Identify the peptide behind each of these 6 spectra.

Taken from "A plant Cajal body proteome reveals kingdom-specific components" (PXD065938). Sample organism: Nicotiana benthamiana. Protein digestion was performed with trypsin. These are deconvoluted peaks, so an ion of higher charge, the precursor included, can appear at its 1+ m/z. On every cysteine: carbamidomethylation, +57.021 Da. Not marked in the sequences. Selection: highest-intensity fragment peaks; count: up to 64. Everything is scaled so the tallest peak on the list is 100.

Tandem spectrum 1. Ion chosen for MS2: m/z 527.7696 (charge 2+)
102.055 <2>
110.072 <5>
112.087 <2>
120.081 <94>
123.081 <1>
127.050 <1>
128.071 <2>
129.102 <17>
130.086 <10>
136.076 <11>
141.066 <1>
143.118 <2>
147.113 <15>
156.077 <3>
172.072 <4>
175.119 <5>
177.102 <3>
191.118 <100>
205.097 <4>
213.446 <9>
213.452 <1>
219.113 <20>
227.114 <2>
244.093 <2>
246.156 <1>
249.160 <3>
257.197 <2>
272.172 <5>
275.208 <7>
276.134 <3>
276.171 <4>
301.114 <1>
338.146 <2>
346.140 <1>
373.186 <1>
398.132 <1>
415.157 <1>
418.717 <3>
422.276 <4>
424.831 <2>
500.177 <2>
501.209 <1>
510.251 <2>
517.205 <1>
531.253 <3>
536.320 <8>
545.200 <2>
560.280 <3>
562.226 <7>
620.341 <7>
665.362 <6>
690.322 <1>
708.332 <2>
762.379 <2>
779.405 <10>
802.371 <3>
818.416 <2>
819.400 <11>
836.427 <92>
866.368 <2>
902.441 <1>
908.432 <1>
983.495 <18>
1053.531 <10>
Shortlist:
- AFGNENFKK (prob. 0.99)
What each peak is: 147.113 y1 | 275.208 y2 | 422.276 y3 | 536.320 y4 | 665.362 y5 | 779.405 y6 | 836.427 y7 | 418.717 y7(2+) | 983.495 y8 | 219.113 b2 | 276.134 b3 | 908.432 b8 | 129.102 y1-H2O | 130.086 y1-NH3 | 257.197 y2-H2O | 762.379 y6-NH3 | 818.416 y7-H2O | 819.400 y7-NH3 | 501.209 b5-H2O | 191.118 a2 | 172.072 internal GN | 177.102 internal FG-CO | 205.097 internal FG | 244.093 internal NE | 276.171 internal FK | 301.114 internal GNE | 415.157 internal GNEN | 102.055 imm. E | 120.081 imm. F

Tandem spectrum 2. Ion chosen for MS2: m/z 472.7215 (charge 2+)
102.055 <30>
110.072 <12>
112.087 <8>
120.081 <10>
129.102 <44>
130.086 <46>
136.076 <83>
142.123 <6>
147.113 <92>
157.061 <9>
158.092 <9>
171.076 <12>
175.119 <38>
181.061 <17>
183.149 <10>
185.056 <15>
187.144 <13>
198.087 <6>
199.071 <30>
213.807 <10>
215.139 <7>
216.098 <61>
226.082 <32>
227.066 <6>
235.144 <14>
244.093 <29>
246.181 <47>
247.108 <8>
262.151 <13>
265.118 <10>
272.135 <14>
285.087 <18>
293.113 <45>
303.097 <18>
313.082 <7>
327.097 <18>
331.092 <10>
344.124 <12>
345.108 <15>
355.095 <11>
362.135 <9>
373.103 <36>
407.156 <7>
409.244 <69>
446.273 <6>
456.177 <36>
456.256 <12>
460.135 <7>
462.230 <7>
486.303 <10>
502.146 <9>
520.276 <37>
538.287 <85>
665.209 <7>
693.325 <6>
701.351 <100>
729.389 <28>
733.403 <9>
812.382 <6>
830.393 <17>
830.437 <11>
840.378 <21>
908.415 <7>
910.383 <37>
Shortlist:
- NEYEYVK (prob. 0.99)
What each peak is: 147.113 y1 | 246.181 y2 | 409.244 y3 | 538.287 y4 | 701.351 y5 | 830.393 y6 | 244.093 b2 | 407.156 b3 | 129.102 y1-H2O | 130.086 y1-NH3 | 520.276 y4-H2O | 812.382 y6-H2O | 226.082 b2-H2O | 227.066 b2-NH3 | 216.098 a2 | 265.118 internal EY-CO | 293.113 internal EY | 456.177 internal YEY | 102.055 imm. E | 136.076 imm. Y

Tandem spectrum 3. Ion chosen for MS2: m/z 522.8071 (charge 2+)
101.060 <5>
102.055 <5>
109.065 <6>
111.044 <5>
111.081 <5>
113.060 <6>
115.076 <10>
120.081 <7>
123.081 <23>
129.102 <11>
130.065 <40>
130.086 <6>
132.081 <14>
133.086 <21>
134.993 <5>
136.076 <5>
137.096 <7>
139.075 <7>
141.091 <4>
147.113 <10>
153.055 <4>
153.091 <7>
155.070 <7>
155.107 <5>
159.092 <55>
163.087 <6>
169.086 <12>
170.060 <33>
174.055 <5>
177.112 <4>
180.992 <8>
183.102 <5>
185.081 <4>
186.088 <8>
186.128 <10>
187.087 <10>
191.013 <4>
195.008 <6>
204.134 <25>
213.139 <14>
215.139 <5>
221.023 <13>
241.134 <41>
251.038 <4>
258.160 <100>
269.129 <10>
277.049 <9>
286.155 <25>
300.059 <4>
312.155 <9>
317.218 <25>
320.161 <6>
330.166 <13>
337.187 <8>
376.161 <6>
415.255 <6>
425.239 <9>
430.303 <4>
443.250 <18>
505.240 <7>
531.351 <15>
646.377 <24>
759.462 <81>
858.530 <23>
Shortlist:
- WVIDTIIGK (prob. 0.99)
What each peak is: 147.113 y1 | 204.134 y2 | 317.218 y3 | 430.303 y4 | 531.351 y5 | 646.377 y6 | 759.462 y7 | 858.530 y8 | 286.155 b2 | 129.102 y1-H2O | 130.086 y1-NH3 | 258.160 a2 | 215.139 internal TI | 312.155 internal IDT-H2O | 330.166 internal IDT | 443.250 internal IDTI | 159.092 imm. W

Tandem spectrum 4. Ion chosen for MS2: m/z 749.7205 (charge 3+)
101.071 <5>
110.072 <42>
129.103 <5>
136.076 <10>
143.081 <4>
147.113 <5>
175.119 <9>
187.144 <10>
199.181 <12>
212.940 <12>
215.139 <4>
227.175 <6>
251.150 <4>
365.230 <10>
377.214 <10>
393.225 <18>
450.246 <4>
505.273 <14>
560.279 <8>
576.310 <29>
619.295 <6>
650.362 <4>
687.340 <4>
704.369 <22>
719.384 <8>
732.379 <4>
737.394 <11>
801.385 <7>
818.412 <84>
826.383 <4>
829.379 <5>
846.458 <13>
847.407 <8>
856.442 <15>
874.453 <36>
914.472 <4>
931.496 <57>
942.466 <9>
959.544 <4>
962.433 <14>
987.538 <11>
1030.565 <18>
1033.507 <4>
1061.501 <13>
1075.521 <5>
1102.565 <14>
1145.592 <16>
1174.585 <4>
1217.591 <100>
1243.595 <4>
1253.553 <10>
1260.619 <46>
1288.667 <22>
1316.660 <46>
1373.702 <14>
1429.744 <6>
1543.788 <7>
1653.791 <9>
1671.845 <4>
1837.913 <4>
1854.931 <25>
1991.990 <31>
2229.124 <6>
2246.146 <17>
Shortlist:
- AAIHGSISHIDDVINQAQTTR (prob. 0.99)
What each peak is: 175.119 y1 | 377.214 y3 | 505.273 y4 | 576.310 y5 | 704.369 y6 | 818.412 y7 | 931.496 y8 | 1030.565 y9 | 1145.592 y10 | 1260.619 y11 | 1373.702 y12 | 1854.931 y17 | 1991.990 y18 | 143.081 b2 | 393.225 b4 | 450.246 b5 | 650.362 b7 | 737.394 b8 | 874.453 b9 | 987.538 b10 | 1102.565 b11 | 1217.591 b12 | 1316.660 b13 | 1429.744 b14 | 1543.788 b15 | 1671.845 b16 | 687.340 y6-NH3 | 801.385 y7-NH3 | 914.472 y8-NH3 | 1243.595 y11-NH3 | 1837.913 y17-NH3 | 719.384 b8-H2O | 856.442 b9-H2O | 365.230 a4 | 846.458 a9 | 959.544 a10 | 1288.667 a13 | 251.150 internal IH | 101.071 imm. Q | 110.072 imm. H

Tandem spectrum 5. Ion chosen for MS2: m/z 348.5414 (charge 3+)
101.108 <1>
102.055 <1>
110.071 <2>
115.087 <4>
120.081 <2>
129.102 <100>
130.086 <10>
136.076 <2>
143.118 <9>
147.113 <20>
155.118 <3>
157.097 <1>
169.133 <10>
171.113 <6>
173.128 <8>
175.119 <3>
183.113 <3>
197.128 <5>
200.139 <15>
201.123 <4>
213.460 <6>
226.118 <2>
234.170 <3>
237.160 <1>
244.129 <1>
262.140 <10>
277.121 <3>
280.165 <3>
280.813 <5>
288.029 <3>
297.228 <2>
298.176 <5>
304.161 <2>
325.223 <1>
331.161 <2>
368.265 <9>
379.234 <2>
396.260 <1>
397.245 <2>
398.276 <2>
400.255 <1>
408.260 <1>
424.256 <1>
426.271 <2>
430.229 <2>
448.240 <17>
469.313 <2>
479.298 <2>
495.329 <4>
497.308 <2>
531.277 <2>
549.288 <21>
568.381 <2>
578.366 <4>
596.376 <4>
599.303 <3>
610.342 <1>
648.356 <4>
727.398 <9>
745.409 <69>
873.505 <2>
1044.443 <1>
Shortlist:
- VAKPVTVSDK (prob. 0.99)
What each peak is: 147.113 y1 | 262.140 y2 | 448.240 y4 | 549.288 y5 | 648.356 y6 | 745.409 y7 | 873.505 y8 | 171.113 b2 | 396.260 b4 | 495.329 b5 | 596.376 b6 | 129.102 y1-H2O | 130.086 y1-NH3 | 244.129 y2-H2O | 331.161 y3-H2O | 430.229 y4-H2O | 531.277 y5-H2O | 727.398 y7-H2O | 379.234 b4-NH3 | 578.366 b6-H2O | 143.118 a2 | 368.265 a4 | 568.381 a6 | 169.133 internal PV-CO | 173.128 internal VT-CO | 183.113 internal VT-H2O | 197.128 internal PV | 200.139 internal AK | 201.123 internal VT | 280.165 internal PVT-H2O | 298.176 internal PVT | 325.223 internal KPV | 397.245 internal PVTV | 426.271 internal KPVT | 599.303 internal PVTVSD | 101.108 imm. K

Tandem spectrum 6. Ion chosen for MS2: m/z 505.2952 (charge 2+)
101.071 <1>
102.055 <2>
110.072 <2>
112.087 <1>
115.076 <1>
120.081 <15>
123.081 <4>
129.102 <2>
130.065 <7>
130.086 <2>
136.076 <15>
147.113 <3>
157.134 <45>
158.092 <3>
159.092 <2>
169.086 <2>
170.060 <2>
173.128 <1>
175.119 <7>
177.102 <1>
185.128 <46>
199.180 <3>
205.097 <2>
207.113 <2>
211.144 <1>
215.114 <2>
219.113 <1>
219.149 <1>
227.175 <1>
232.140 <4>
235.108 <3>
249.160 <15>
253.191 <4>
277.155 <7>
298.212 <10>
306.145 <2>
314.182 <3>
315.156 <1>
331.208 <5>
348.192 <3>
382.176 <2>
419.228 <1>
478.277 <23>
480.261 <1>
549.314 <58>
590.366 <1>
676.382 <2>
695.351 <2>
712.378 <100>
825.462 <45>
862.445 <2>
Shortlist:
- ALIYAFVGR (prob. 0.99)
What each peak is: 175.119 y1 | 232.140 y2 | 331.208 y3 | 478.277 y4 | 549.314 y5 | 712.378 y6 | 825.462 y7 | 185.128 b2 | 298.212 b3 | 158.092 y1-NH3 | 215.114 y2-NH3 | 314.182 y3-NH3 | 695.351 y6-NH3 | 157.134 a2 | 199.180 internal LI-CO | 207.113 internal YA-CO | 219.113 internal AF | 227.175 internal LI | 235.108 internal YA | 249.160 internal IY-CO | 277.155 internal IY | 348.192 internal IYA | 382.176 internal YAF | 112.087 imm. R-NH3 | 120.081 imm. F | 136.076 imm. Y